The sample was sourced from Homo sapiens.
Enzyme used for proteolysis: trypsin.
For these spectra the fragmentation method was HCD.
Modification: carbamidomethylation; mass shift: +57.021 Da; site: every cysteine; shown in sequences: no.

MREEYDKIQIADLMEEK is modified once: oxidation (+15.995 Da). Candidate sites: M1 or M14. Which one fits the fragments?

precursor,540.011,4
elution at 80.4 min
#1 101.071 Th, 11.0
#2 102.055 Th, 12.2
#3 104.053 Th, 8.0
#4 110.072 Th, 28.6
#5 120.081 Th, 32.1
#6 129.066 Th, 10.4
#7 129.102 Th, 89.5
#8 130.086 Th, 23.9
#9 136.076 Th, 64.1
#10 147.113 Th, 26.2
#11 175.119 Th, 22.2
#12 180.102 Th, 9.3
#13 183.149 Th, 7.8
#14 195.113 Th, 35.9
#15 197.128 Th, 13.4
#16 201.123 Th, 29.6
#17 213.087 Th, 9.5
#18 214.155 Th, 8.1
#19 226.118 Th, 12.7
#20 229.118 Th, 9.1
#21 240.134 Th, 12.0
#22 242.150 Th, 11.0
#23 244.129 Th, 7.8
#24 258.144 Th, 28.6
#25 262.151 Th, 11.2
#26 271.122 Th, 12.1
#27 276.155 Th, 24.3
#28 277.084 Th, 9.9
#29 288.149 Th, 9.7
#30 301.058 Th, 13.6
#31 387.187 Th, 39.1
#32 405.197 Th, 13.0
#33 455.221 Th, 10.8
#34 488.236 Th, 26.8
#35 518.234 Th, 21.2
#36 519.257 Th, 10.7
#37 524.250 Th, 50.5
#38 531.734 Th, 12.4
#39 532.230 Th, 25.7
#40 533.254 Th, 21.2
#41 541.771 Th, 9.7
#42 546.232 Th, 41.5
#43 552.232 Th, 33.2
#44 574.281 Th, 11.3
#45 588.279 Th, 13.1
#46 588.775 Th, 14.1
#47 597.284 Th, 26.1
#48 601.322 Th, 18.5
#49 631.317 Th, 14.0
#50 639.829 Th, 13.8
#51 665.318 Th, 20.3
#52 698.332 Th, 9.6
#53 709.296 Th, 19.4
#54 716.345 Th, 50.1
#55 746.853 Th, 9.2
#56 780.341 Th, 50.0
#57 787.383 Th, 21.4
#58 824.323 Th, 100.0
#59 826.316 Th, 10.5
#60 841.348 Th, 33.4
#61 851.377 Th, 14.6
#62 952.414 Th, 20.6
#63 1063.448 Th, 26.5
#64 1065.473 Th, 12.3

A fit to b4 at 546.232, y6 at 780.341 and b6 at 824.323 is obtained with M14 and not with M1. The modification resides on M14; written in full, MREEYDKIQIADLM(+15.99)EEK.

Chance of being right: 99%
Assigned peaks:
* 101.071 = Imm-Q
* 102.055 = Imm-E
* 104.053 = Imm-M
* 129.102 = y1-H2O
* 130.086 = y1-NH3
* 136.076 = Imm-Y
* 147.113 = y1
* 201.123 = int(DL-CO)
* 214.155 = int(IQ-CO)
* 229.118 = int(DL)
* 242.150 = int(IQ)
* 244.129 = int(DK)
* 258.144 = y2-H2O
* 271.122 = b2-NH3
* 276.155 = y2
* 277.084 = int(M(+15.99)E)
* 288.149 = b2
* 387.187 = y3-H2O
* 405.197 = y3
* 488.236 = y4-CH4SO
* 524.250 = b8-H2O++
* 533.254 = b8++
* 546.232 = b4
* 552.232 = y4
* 588.279 = b9-H2O++
* 588.775 = b9-NH3++
* 597.284 = b9++
* 601.322 = y5-CH4SO
* 665.318 = y5
* 709.296 = b5
* 716.345 = y6-CH4SO
* 746.853 = b12++
* 780.341 = y6
* 787.383 = y7-CH4SO
* 824.323 = b6
* 851.377 = y7
* 952.414 = b7